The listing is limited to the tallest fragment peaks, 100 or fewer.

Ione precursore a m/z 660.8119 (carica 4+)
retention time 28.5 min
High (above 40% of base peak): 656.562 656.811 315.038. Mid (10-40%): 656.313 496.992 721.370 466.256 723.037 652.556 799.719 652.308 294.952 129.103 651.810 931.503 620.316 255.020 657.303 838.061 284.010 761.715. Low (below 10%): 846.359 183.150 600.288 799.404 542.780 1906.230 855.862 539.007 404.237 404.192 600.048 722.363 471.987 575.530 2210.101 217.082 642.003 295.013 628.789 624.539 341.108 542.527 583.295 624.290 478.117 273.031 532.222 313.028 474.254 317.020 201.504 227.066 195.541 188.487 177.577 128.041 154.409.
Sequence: EDNDGEGHARPQSGMKPLTEGMRK
Estimated probability: 90%
Other contenders: nothing close
Modified residues: none; Theoretical neutral mass: 2639.2180 Da; Precursor mass error: +0.2 ppm; Intensity explained: 48%; Bond coverage: 6 of 23; Source protein: Diphthine methyltransferase (DPH7, Q9BTV6); Residues: 382-405; Species: Homo sapiens; Precursor neutral mass: 2639.218 Da; Order not fixed by the main ion series: E1-D2, N3-D4, G5-G7, H8-K16, P17-L18, E20-K24
Explained peaks:
620.316: y5
721.370: y6
931.503: y8
466.256: y8++
642.003: y17+++
723.037: y20+++
799.404: y22+++
129.103: y1-H2O
474.254: y4-NH3
227.066: b2-H2O
341.108: b3-H2O
532.222: b10-H2O++
846.359: b16-H2O++
217.082: a2
656.313: parent-H2O++++
656.562: parent-NH3++++
656.811: parent-NH3++++ iso1

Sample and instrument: This sample is of Homo sapiens origin. The sample was digested using trypsin. The peptide ions were fragmented by HCD.